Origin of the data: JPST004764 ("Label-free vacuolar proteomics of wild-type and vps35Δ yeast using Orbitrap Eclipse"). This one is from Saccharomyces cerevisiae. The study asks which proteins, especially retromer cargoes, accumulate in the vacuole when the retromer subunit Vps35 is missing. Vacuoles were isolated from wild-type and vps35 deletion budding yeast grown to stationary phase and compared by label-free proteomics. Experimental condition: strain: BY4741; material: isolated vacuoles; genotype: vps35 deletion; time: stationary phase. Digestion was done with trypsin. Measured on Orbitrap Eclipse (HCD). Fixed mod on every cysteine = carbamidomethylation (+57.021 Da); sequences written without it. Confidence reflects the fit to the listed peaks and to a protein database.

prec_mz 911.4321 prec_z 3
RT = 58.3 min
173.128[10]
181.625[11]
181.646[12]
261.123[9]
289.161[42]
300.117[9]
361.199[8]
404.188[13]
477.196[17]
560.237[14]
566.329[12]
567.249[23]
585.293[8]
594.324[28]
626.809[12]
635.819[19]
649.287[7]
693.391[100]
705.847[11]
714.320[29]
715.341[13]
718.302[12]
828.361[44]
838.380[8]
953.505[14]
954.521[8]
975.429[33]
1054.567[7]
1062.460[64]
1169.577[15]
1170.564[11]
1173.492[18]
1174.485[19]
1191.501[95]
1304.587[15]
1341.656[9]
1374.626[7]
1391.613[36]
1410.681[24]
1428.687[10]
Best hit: LETHLVPYTDTASIESFNFYDNR - 0.99
Mods: none
Elemental formula: C123H178N30O41
Monoisotopic mass: 2731.2766 Da
Error: -0.8 ppm
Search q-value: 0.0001
From protein: Phosphatidylinositol 4-kinase LSB6 (LSB6, P42951)
Residues: 243-265
Species: Saccharomyces cerevisiae
Order not fixed by the main ion series: L1-L5, P7-Y8, T9-D10, N22-R23
Interpreted peaks: 693.391 b(6), 1191.501 y(9), 1062.460 y(8), 828.361 y(6), 289.161 y(2), 1391.613 y(11), 975.429 y(7), 714.320 y(5), 594.324 b(5), 1410.681 b(13)-H2O, 567.249 y(4), 1174.485 y(9)-NH3, 635.819 b(11)++, 1173.492 y(9)-H2O, 477.196 int(PYTD), 1169.577 b(10), 1304.587 y(10), 953.505 b(8), 404.188 y(3), 626.809 b(11)-H2O++, 566.329 a(5), 705.847 b(13)-H2O++, 1428.687 b(13), 261.123 int(PY), 1341.656 b(12), 585.293 b(10)++